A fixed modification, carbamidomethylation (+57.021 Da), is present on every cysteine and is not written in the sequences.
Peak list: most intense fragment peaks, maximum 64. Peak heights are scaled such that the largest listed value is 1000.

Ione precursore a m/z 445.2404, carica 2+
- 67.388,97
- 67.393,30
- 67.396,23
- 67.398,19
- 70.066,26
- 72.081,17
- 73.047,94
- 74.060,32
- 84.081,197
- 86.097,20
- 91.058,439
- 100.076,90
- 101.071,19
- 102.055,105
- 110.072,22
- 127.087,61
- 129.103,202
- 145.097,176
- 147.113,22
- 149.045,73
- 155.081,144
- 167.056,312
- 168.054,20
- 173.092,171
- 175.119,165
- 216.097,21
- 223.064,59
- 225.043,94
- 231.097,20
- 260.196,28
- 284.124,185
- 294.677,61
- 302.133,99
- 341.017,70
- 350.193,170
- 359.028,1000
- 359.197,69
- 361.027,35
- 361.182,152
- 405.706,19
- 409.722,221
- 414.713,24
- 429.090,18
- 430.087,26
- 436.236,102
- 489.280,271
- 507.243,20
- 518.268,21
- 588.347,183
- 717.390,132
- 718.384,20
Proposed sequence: ATEVKGER, 0.99
Elemental formula: C36H64N12O14
Precursor mass error: -0.3 ppm
Bonds covered: 6 of 7
Protein match: CapZ-interacting protein (RCSD1, Q6JBY9)
Order taken from the database: G6-E7
Annotation:
- 67.388,97 [?]
- 67.393,30 [?]
- 67.396,23 [?]
- 67.398,19 [?]
- 70.066,26 [?]
- 72.081,17 [imm V]
- 73.047,94 [?]
- 74.060,32 [imm T]
- 84.081,197 [imm K-17]
- 86.097,20 [?]
- 91.058,439 [?]
- 100.076,90 [?]
- 101.071,19 [?]
- 102.055,105 [imm E]
- 110.072,22 [?]
- 127.087,61 [?]
- 129.103,202 [?]
- 145.097,176 [a(2)]
- 147.113,22 [?]
- 149.045,73 [?]
- 155.081,144 [b(2)-18]
- 167.056,312 [?]
- 168.054,20 [?]
- 173.092,171 [b(2)]
- 175.119,165 [y(1)]
- 216.097,21 [?]
- 223.064,59 [?]
- 225.043,94 [?]
- 231.097,20 [int(TE)]
- 260.196,28 [?]
- 284.124,185 [b(3)-18]
- 294.677,61 [y(5)(2+)]
- 302.133,99 [b(3)]
- 341.017,70 [?]
- 350.193,170 [y(6)-18(2+)]
- 359.028,1000 [?]
- 359.197,69 [y(6)(2+)]
- 361.027,35 [?]
- 361.182,152 [y(3)]
- 405.706,19 [?]
- 409.722,221 [y(7)(2+)]
- 414.713,24 [?]
- 429.090,18 [?]
- 430.087,26 [?]
- 436.236,102 [parent-18(2+)]
- 489.280,271 [y(4)]
- 507.243,20 [?]
- 518.268,21 [?]
- 588.347,183 [y(5)]
- 717.390,132 [y(6)]
- 718.384,20 [?]

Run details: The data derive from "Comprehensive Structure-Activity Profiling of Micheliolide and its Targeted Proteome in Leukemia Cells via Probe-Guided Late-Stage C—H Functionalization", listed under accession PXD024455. Sample origin: Homo sapiens. Experimental condition: strain: M9-ENL1; material: cell lysate; extract: neutravidin pull-down with biotinylated micheliolide probe. The digestion used trypsin. Recorded with HCD fragmentation (instrument: Q Exactive Plus).